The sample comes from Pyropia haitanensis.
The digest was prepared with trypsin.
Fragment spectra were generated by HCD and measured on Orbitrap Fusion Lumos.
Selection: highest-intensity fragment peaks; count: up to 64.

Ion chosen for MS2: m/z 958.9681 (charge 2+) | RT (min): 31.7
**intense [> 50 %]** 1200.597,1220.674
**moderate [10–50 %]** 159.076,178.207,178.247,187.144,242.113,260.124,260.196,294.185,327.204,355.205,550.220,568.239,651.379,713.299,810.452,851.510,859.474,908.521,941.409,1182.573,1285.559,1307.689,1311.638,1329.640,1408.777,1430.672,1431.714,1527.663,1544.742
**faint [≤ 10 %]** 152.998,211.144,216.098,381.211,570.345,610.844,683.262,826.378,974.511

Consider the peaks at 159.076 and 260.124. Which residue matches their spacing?
The observed gap, 101.048, agrees with the residue mass of threonine (T), 101.048.

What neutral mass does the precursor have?
Neutral mass = 2 × (m/z − 1.00728) = 1915.922 Da.

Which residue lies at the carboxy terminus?
Lysine, i.e. K.

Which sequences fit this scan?
SATINTEPEDAHYLDLK
Probability: 0.99

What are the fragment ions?
159.076 (b2), 216.098 (int(NT)), 242.113 (b3-H2O), 260.124 (b3), 260.196 (y2), 355.205 (b4-H2O), 651.379 (y5), 859.474 (y7), 974.511 (y8), 1182.573 (y10-H2O), 1200.597 (y10), 1311.638 (y11-H2O), 1329.640 (y11), 1430.672 (y12), 1544.742 (y13)

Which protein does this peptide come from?
Uncharacterized protein (I4F81_001636, A0ACC3BN72, Pyropia yezoensis), residues 11 to 27.

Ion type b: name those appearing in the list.
b2 and b3.

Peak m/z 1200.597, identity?
The ion at m/z 1200.597 is y10, corresponding to the last 10 residues (PEDAHYLDLK), charge 1+.